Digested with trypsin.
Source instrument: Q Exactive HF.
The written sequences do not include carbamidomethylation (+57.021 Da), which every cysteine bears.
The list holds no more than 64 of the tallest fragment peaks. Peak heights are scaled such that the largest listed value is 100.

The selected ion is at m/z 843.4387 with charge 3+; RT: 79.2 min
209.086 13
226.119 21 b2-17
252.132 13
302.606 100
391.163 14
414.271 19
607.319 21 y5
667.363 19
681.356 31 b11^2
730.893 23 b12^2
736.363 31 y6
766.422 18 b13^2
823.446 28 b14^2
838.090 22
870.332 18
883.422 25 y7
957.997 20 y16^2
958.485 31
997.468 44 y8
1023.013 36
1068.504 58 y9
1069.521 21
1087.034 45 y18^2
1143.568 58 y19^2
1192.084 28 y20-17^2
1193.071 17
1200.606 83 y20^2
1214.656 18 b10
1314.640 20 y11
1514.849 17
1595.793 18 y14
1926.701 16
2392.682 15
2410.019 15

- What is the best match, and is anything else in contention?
  KNLEEYRPALFVANFEEVFGR
ID confidence: very strong

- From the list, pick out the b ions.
  b10, b11, b12, b13 and b14.